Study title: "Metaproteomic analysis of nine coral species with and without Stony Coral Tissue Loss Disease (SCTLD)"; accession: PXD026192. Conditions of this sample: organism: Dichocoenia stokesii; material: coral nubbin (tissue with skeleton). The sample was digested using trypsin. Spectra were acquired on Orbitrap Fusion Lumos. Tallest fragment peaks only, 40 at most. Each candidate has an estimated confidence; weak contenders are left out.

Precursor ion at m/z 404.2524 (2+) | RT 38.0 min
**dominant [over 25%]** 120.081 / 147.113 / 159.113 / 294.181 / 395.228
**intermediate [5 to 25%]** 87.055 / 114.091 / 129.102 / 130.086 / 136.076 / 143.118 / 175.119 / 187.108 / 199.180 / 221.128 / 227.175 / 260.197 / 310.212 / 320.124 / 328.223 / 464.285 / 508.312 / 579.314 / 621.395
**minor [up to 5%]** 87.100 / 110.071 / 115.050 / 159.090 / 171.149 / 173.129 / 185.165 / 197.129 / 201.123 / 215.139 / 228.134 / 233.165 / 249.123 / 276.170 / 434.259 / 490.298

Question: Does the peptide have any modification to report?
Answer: No, none to report.

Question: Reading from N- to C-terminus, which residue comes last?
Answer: The residue is lysine (K).

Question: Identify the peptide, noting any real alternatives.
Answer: SVIITFK
ID confidence: 99%
Close rivals: none close

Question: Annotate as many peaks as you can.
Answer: {"120.081": "immonium F", "129.102": "y1-H2O", "130.086": "y1-NH3", "147.113": "y1", "159.113": "a2", "187.108": "b2", "197.129": "internal IT-H2O", "199.180": "internal II-CO", "215.139": "internal IT", "221.128": "internal TF-CO", "227.175": "internal II", "249.123": "internal TF", "276.170": "y2-H2O", "294.181": "y2", "310.212": "internal IIT-H2O", "328.223": "internal IIT", "395.228": "y3", "490.298": "y4-H2O", "508.312": "y4", "621.395": "y5"}

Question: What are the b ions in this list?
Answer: b2.

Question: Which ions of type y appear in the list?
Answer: y1, y2, y3, y4 and y5.